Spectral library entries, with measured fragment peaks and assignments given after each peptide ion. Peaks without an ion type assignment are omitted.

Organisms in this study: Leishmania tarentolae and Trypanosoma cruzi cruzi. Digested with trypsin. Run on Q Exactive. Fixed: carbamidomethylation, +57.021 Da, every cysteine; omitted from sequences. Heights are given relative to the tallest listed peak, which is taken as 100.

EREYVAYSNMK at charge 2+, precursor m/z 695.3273
1243.544 ... 18 b_10
1215.550 ... 23 a_10
1112.506 ... 50 b_9
1094.487 ... 7 b_9-18
1084.502 ... 6 a_9
998.464 ... 26 b_8
980.451 ... 15 b_8-18
970.462 ... 4 a_8
911.429 ... 31 b_7
883.435 ... 18 a_7
812.398 ... 5 y_7
748.363 ... 43 b_6
720.372 ... 7 a_6
713.328 ... 15 y_6
677.329 ... 21 b_5
649.328 ... 7 a_5
642.298 ... 16 y_5
578.258 ... 6 b_4
561.235 ... 4 b_4-17
479.230 ... 25 y_4
462.202 ... 11 y_4-17
415.194 ... 4 b_3
398.168 ... 6 b_3-17
392.197 ... 19 y_3
375.170 ... 13 y_3-17
286.151 ... 11 b_2
278.154 ... 56 y_2
269.124 ... 14 b_2-17
260.144 ... 6 y_2-18
202.082 ... 13 int(SN)
147.113 ... 100 y_1
136.076 ... 68 Imm-Y
130.087 ... 52 y_1-17
129.103 ... 76 y_1-18
104.053 ... 71 Imm-M
102.056 ... 3 a_1
101.108 ... 4 Imm-K
How sure: very strong

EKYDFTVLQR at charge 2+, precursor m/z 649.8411
1041.535 ... 100 y_8
1024.501 ... 2 y_8-17
878.471 ... 52 y_7
763.445 ... 44 y_6
665.289 ... 2 b_5-18
640.834 ... 11 precursor-18^2
616.376 ... 30 y_5
585.318 ... 17 y_9^2
536.230 ... 4 b_4
527.210 ... 3 int(YDFT)
518.219 ... 10 b_4-18
515.327 ... 16 y_4
421.208 ... 12 b_3
416.260 ... 14 y_3
403.196 ... 11 b_3-18
399.235 ... 5 y_3-17
303.177 ... 8 y_2
286.149 ... 3 y_2-17
258.143 ... 9 b_2
241.116 ... 3 b_2-17
240.134 ... 67 b_2-18
175.119 ... 13 y_1
136.075 ... 11 Imm-Y
120.081 ... 4 Imm-F
How sure: very strong

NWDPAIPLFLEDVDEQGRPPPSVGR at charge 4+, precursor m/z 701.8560
1054.545 ... 44 b_9
1006.023 ... 16 y_18^2
949.475 ... 64 y_17^2
907.467 ... 15 b_8
875.941 ... 56 y_16^2
819.399 ... 100 y_15^2
810.399 ... 20 y_15-18^2
794.385 ... 5 b_7
754.877 ... 60 y_14^2
715.366 ... 5 int(PLFLED)
709.397 ... 26 y_7
680.311 ... 4 b_6-17
647.829 ... 24 y_12^2
590.316 ... 33 y_11^2
584.244 ... 15 b_5
525.795 ... 11 y_10^2
513.211 ... 4 b_4
416.156 ... 12 b_3
358.213 ... 10 int(PLF)
301.130 ... 20 b_2
284.125 ... 16 int(DPA)
282.180 ... 6 int(PAI)
273.134 ... 11 a_2
261.159 ... 5 int(LF)
243.135 ... 4 int(LE)
233.165 ... 8 int(LF-28)
215.138 ... 5 int(LE-28)
211.144 ... 18 int(IP)
How sure: very strong

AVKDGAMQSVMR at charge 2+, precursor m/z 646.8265
1122.541 ... 29 y_10
1105.508 ... 2 y_10-17
994.446 ... 100 y_9
977.420 ... 3 y_9-17
976.439 ... 4 y_9-18
879.418 ... 61 y_8
822.396 ... 10 y_7
751.361 ... 25 y_6
637.819 ... 3 precursor-18^2
620.322 ... 12 y_5
611.307 ... 3 y_11^2
561.774 ... 44 y_10^2
552.769 ... 3 y_10-18^2
542.297 ... 3 b_6
492.261 ... 11 y_4
471.257 ... 3 b_5
414.235 ... 17 b_4
405.228 ... 4 y_3
396.225 ... 3 b_4-18
372.188 ... 5 int(KDGA)
306.159 ... 5 y_2
301.150 ... 2 int(KDG)
289.133 ... 4 y_2-17
244.130 ... 12 int(KD)
244.093 ... 2 int(DGA)
228.171 ... 8 int(VK)
187.109 ... 2 int(SV)
175.119 ... 17 y_1
171.113 ... 14 b_2
159.113 ... 2 int(SV-28)
143.118 ... 59 a_2
101.108 ... 3 Imm-K
How sure: very strong